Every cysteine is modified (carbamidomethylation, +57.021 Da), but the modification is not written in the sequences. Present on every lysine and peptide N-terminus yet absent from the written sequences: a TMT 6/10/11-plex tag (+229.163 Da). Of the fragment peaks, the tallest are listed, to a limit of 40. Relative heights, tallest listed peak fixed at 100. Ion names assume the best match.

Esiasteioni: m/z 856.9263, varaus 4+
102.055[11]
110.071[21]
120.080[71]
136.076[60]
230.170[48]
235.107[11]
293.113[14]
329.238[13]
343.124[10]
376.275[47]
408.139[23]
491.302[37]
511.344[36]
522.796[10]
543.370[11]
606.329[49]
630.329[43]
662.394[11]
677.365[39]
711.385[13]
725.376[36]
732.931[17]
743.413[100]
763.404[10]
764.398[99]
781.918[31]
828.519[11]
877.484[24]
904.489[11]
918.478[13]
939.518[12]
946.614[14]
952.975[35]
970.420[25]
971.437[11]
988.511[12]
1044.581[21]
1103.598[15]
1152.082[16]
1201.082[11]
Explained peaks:
764.40  y5+
120.08  Imm-F
136.08  Imm-Y
606.33  y3+
230.17  cleaved tag
376.28  y1+
677.37  y4+
491.30  y2+
725.38  b10++
511.34  b3-H3PO4+
952.98  b15-H2O++
781.92  b11++
877.48  y6+
408.14  int. YED
1044.58  b7-H3PO4+
732.93  b11-H3PO4++
1152.08  b19-H3PO4++
293.11  int. YE
329.24  b1+
235.11  int. AY
102.06  Imm-E
522.80  b7-H3PO4++
Plausible peptides:
  VLS[Phospho]PLRS[Phospho]PPLIGSESAYEDFLSADDK (prob. 99%)
PTMs: phosphorylation on S3 and phosphorylation on S7
Monoisotopic mass: 3423.6658 Da
Mass error: +3.0 ppm
Protein's organism: Rattus norvegicus
Precursor neutral mass: 3423.676 Da
Order not shown by the fragments: L2-L10, G12-F20

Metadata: Organism of origin: Rattus norvegicus. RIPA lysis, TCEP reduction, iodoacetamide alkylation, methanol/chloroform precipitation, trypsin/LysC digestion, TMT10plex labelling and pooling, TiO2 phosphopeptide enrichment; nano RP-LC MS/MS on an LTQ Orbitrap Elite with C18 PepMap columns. Experimental condition: strain: INS-1E; material: cell lysate; medium: Krebs-Ringer bicarbonate HEPES buffer; extract: TiO2 phosphopeptide-enriched; multiplexed conditions: high glucose 16.7 mM and low glucose 2.5 mM at 5, 30 and 60 min. Protease for the digest: trypsin. Acquisition instrument: LTQ Orbitrap Elite.